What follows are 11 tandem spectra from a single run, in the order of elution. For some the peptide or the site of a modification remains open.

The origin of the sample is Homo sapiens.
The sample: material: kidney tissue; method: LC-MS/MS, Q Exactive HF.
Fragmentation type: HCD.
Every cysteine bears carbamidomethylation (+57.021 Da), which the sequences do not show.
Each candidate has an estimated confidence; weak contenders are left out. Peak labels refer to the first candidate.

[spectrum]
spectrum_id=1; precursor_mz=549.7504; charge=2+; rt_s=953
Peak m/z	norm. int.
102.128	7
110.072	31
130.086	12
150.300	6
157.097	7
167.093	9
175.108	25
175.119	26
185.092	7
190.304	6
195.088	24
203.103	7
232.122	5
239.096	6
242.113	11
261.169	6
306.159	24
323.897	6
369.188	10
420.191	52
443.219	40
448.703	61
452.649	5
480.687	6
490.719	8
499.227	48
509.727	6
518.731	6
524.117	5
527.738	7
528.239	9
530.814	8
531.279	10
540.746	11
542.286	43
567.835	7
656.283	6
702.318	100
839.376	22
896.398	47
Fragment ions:
110.072 → imm. H
167.093 → internal-GH-CO
175.108 → a(2)
175.119 → y(1)
185.092 → b(2)-H2O
195.088 → internal-GH
203.103 → b(2)
242.113 → b(3)-H2O
306.159 → y(2)
420.191 → y(6)++
443.219 → y(3)
448.703 → y(7)++
490.719 → y(8)-NH3++
499.227 → y(8)++
540.746 → precursor-H2O++
542.286 → y(4)
656.283 → b(6)
702.318 → y(5)
839.376 → y(6)
896.398 → y(7)
Peptide: TTGHCVHMR
Match probability: 99%
Matched intensity: 81% | Bond coverage: 8 of 8

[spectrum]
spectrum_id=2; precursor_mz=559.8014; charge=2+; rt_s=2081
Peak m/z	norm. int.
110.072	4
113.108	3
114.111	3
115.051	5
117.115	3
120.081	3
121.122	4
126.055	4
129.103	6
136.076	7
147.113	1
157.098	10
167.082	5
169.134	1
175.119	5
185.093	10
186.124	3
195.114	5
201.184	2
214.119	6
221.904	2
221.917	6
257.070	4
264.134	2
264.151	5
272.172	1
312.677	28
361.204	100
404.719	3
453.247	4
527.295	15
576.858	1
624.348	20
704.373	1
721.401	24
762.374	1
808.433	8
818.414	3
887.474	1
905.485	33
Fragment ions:
115.051 → b(1)
157.098 → internal-PS-CO
167.082 → internal-PS-H2O
175.119 → y(1)
185.093 → internal-PS
186.124 → a(2)
195.114 → internal-PP
214.119 → b(2)
264.151 → y(5)++
272.172 → y(2)
312.677 → y(6)++
361.204 → y(7)++
404.719 → y(8)++
453.247 → y(9)++
527.295 → y(5)
624.348 → y(6)
704.373 → y(7)-NH3
721.401 → y(7)
808.433 → y(8)
887.474 → y(9)-H2O
905.485 → y(9)
Peptide: (+43.01)-AVPSPPPASPR
Match probability: 99%
Matched intensity: 83% | Bond coverage: 8 of 10

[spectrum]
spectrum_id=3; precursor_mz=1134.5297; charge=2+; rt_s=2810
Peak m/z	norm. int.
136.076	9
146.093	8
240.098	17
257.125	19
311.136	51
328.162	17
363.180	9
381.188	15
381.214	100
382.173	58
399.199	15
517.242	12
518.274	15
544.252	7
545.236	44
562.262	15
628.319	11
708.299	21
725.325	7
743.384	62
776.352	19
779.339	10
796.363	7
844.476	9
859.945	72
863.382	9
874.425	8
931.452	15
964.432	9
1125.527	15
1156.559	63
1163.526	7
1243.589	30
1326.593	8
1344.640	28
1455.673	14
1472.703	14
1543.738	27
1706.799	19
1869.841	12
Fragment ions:
136.076 → imm. Y
240.098 → b(2)-NH3
257.125 → b(2)
311.136 → b(3)-NH3
328.162 → b(3)
363.180 → internal-PQH
381.188 → b(4)-H2O
381.214 → y(4)
382.173 → b(4)-NH3
399.199 → b(4)
518.274 → y(5)
544.252 → b(5)-H2O
545.236 → b(5)-NH3
562.262 → b(5)
628.319 → internal-PQHPPA
708.299 → b(6)-NH3
725.325 → b(6)
743.384 → y(7)
779.339 → b(7)-NH3
796.363 → b(7)
874.425 → y(8)
931.452 → y(9)
1125.527 → precursor-H2O++
1156.559 → y(11)
1243.589 → y(12)
1344.640 → y(13)
1455.673 → y(14)-NH3
1472.703 → y(14)
1543.738 → y(15)
1706.799 → y(16)
Peptide: QQAAYYAQTSPQGMPQHPPAP
Match probability: 99%
Matched intensity: 82% | Bond coverage: 14 of 20

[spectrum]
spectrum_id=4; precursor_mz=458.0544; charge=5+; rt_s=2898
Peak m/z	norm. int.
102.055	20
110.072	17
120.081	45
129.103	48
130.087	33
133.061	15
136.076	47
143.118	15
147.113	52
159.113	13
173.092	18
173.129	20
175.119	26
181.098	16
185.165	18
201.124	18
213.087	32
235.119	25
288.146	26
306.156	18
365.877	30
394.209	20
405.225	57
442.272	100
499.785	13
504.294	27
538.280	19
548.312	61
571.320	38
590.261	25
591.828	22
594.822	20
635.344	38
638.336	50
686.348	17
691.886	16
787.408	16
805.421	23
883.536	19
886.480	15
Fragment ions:
102.055 → imm. E
110.072 → imm. H
129.103 → y(1)-H2O
130.087 → y(1)-NH3
147.113 → y(1)
173.092 → internal-TA
173.129 → y(3)++
201.124 → internal-IS
213.087 → internal-PD
235.119 → b(2)
288.146 → b(3)-H2O
306.156 → b(3)
365.877 → y(10)+++
394.209 → b(8)-H2O++
405.225 → b(4)
442.272 → y(8)++
499.785 → y(9)++
504.294 → b(5)
548.312 → y(10)++
591.828 → y(11)++
635.344 → y(12)++
691.886 → y(13)++
787.408 → b(8)-H2O
805.421 → b(8)
883.536 → y(8)
886.480 → b(9)-H2O
Peptide: HPAVVETAVISSPDPVRGEVVK
Match probability: 99%
Matched intensity: 68% | Bond coverage: 13 of 21

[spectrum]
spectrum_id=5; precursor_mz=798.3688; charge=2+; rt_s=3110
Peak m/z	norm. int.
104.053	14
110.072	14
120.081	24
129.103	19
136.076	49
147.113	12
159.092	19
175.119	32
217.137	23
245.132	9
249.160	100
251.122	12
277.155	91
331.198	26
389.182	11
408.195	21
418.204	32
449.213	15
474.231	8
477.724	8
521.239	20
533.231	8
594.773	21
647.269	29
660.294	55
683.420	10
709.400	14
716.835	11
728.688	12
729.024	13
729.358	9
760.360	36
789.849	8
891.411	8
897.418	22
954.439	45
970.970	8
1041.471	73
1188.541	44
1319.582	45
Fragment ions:
104.053 → imm. M
110.072 → imm. H
120.081 → imm. F
136.076 → imm. Y
175.119 → y(1)
217.137 → internal-IM-CO
245.132 → internal-IM
249.160 → a(2)
277.155 → b(2)
408.195 → b(3)
418.204 → y(3)
449.213 → y(7)++
477.724 → y(8)++
521.239 → y(9)++
533.231 → y(4)
594.773 → y(10)++
647.269 → y(5)
660.294 → y(11)++
716.835 → y(12)++
760.360 → y(6)
789.849 → precursor-NH3++
897.418 → y(7)
954.439 → y(8)
1041.471 → y(9)
1188.541 → y(10)
1319.582 → y(11)
Peptide: YIMFSGHLNDNER
Match probability: 99%
Matched intensity: 82% | Bond coverage: 11 of 12

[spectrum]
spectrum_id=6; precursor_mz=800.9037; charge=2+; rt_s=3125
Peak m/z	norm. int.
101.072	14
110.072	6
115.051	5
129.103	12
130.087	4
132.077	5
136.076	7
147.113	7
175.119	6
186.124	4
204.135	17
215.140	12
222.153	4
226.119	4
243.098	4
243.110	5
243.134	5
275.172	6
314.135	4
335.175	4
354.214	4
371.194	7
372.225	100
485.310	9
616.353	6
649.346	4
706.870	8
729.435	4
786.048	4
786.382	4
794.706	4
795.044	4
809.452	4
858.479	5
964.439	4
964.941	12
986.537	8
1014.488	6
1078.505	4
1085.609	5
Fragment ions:
101.072 → imm. Q
115.051 → b(2)
129.103 → y(1)-H2O
130.087 → y(1)-NH3
147.113 → y(1)
186.124 → y(2)-H2O
204.135 → y(2)
215.140 → internal-EI-CO
226.119 → internal-PAG
243.110 → b(3)
243.134 → internal-EI
275.172 → y(3)
354.214 → y(4)-H2O
371.194 → internal-QEI
372.225 → y(4)
485.310 → y(5)
616.353 → y(6)
729.435 → y(7)
858.479 → y(8)
986.537 → y(9)
1085.609 → y(10)
Peptide: GGQN(+0.98)GTVQEIMIPAGK
Match probability: 98%
Matched intensity: 72% | Bond coverage: 12 of 15

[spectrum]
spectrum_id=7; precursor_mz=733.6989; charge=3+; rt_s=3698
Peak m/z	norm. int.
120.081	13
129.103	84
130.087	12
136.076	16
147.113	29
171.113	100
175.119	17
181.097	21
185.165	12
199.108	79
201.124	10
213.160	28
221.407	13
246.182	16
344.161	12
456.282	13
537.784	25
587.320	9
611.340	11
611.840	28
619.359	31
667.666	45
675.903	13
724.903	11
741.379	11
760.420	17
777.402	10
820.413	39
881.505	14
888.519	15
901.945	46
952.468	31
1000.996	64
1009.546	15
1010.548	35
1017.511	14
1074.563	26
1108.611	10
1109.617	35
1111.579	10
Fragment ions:
120.081 → imm. F
129.103 → y(1)-H2O
130.087 → y(1)-NH3
136.076 → imm. Y
147.113 → y(1)
171.113 → a(2)
181.097 → b(2)-H2O
185.165 → internal-LV-CO
199.108 → b(2)
213.160 → internal-LV
246.182 → y(2)
456.282 → y(4)-NH3
667.666 → y(18)+++
741.379 → y(13)++
760.420 → y(7)
820.413 → y(15)++
888.519 → y(8)
901.945 → y(16)++
952.468 → y(17)++
1000.996 → y(18)++
Peptide: PTPTYSATEDTFKDTANLVK
Match probability: 90%
Matched intensity: 67% | Bond coverage: 9 of 19

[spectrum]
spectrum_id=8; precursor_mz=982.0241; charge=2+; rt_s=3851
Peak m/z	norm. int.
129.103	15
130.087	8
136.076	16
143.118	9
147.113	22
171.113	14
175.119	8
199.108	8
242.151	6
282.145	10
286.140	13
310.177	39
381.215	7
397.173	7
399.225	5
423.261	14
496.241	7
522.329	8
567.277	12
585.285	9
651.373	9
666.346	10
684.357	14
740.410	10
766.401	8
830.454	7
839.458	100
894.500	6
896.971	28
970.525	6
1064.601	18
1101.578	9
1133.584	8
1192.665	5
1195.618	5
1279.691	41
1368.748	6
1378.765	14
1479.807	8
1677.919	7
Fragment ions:
129.103 → y(1)-H2O
130.087 → y(1)-NH3
136.076 → imm. Y
143.118 → a(2)
147.113 → y(1)
171.113 → b(2)
199.108 → internal-PT
286.140 → b(3)
310.177 → y(2)
399.225 → internal-PTTV
423.261 → y(3)
522.329 → y(4)
567.277 → b(6)-H2O
585.285 → b(6)
651.373 → y(5)
666.346 → b(7)-H2O
684.357 → b(7)
740.410 → y(13)++
766.401 → y(6)
830.454 → y(15)-H2O++
839.458 → y(15)++
894.500 → y(7)
896.971 → y(16)++
1064.601 → y(9)
1192.665 → y(10)
1279.691 → y(11)
1378.765 → y(12)
1479.807 → y(13)
1677.919 → y(15)
Peptide: AVDPTTVSQGLKDEVLYK
Match probability: 99%
Matched intensity: 86% | Bond coverage: 14 of 17

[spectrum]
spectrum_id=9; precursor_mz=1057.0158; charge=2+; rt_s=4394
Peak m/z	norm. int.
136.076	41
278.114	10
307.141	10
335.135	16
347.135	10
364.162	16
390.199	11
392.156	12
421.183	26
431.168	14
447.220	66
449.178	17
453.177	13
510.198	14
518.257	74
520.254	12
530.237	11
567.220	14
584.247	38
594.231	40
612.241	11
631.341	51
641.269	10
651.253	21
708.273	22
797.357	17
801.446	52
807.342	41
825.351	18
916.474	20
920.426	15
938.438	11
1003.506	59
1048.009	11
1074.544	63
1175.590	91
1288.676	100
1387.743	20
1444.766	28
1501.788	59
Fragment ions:
136.076 → imm. Y
278.114 → b(2)
307.141 → a(3)
335.135 → b(3)
364.162 → a(4)
390.199 → y(3)
392.156 → b(4)
421.183 → a(5)
431.168 → b(5)-H2O
447.220 → y(4)
449.178 → b(5)
518.257 → y(5)
584.247 → a(6)
594.231 → b(6)-H2O
612.241 → b(6)
631.341 → y(6)
651.253 → b(7)-H2O
708.273 → b(8)-H2O
797.357 → a(9)
801.446 → y(8)
807.342 → b(9)-H2O
825.351 → b(9)
916.474 → y(9)
920.426 → b(10)-H2O
938.438 → b(10)
1003.506 → y(10)
1048.009 → precursor-H2O++
1074.544 → y(11)
1175.590 → y(12)
1288.676 → y(13)
1387.743 → y(14)
1444.766 → y(15)
1501.788 → y(16)
Peptide: (+43.01)-AYGGGYGGVLTASDGLLAGNEK
Match probability: 99%
Matched intensity: 93% | Bond coverage: 17 of 21

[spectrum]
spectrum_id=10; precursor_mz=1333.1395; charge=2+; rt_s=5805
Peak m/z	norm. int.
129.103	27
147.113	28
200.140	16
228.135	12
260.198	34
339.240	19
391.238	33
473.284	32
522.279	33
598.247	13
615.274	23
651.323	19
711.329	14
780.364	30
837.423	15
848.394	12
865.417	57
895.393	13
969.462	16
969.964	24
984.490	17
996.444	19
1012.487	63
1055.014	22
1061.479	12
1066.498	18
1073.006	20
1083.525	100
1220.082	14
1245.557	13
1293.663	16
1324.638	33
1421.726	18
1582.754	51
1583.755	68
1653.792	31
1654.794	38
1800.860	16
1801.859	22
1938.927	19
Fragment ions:
129.103 → y(1)-H2O
147.113 → y(1)
200.140 → a(2)
228.135 → b(2)
260.198 → y(2)
391.238 → y(3)
522.279 → y(4)
598.247 → b(6)-NH3
615.274 → b(6)
651.323 → y(5)
711.329 → b(7)-NH3
780.364 → y(6)
837.423 → a(8)
848.394 → b(8)-NH3
865.417 → b(8)
895.393 → y(7)
969.462 → y(16)++
969.964 → y(16)++ isotope
984.490 → a(9)
996.444 → y(8)
1012.487 → b(9)
1066.498 → b(10)-NH3
1083.525 → b(10)
1293.663 → b(12)
1421.726 → b(13)
1582.754 → y(13)
1583.755 → y(13) isotope
1653.792 → y(14)
1654.794 → y(14) isotope
1800.860 → y(15)
1801.859 → y(15) isotope
Peptide: NITNN(+0.98)GIHFAPLQTFTDEEMMIK
Match probability: 65%
Competing matches: NITN(+0.98)NGIHFAPLQTFTDEEMMIK - 30%

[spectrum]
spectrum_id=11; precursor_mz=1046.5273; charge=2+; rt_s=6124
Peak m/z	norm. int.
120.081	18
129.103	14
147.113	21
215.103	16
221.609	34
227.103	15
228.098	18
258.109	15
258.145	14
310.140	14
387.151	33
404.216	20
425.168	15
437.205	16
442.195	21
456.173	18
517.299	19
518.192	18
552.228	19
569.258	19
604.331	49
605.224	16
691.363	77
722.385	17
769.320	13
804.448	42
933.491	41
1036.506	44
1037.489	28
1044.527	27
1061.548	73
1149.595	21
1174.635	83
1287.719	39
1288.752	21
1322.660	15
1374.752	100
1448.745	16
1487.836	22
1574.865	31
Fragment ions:
129.103 → y(1)-H2O
147.113 → y(1)
215.103 → internal-DV
258.109 → internal-QE
258.145 → y(2)-H2O
387.151 → b(4)
404.216 → y(3)
517.299 → y(4)
518.192 → b(5)
604.331 → y(5)
605.224 → b(6)
691.363 → y(6)
804.448 → y(7)
933.491 → y(8)
1044.527 → y(9)-NH3
1061.548 → y(9)
1174.635 → y(10)
1287.719 → y(11)
1374.752 → y(12)
1487.836 → y(13)
1574.865 → y(14)
Peptide: GDVDMSLSLLQEISSLQEK
Match probability: 99%
Matched intensity: 67% | Bond coverage: 14 of 18